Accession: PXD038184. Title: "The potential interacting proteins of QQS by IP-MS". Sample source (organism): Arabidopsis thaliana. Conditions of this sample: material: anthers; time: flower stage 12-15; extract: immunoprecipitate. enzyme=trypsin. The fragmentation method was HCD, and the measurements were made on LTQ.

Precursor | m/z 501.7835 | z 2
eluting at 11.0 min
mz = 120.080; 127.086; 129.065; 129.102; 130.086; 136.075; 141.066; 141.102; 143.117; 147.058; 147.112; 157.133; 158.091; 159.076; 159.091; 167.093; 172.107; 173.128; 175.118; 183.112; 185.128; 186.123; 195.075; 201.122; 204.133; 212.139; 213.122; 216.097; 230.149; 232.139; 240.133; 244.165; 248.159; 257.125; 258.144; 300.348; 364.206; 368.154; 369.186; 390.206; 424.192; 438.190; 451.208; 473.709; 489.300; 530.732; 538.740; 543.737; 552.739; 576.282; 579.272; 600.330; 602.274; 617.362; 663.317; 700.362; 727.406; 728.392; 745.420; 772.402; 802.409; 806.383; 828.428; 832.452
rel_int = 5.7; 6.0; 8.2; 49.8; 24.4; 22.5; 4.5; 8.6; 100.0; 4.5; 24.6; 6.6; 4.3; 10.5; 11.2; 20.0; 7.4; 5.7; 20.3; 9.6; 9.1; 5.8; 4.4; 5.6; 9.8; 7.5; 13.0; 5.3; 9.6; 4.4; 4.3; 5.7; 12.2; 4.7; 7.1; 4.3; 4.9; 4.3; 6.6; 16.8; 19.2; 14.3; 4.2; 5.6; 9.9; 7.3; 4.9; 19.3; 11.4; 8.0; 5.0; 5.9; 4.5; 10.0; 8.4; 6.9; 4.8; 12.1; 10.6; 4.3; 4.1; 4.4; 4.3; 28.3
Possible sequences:
1. (+57.02)-LSQQGAITK, highly likely
Modified residues: carbamidomethylation on the N-terminus | Monoisotopic mass: 1001.5506 Da | Error: +1.9 ppm | Matched intensity: 45% | Observed mass: 1001.552 Da | Residues the ladder does not order: G5-I7
Matched peaks: y1-H2O 129.102, y1-NH3 130.086, a1 143.117, y1 147.112, a2 230.149, b2-H2O 240.133, y2 248.159, int QGA 257.125, b2 258.144, y7-H2O²⁺ 364.206, y5 489.300, y6-NH3 600.330, y6 617.362, y7-H2O 727.406, y7-NH3 728.392, y7 745.420, y8 832.452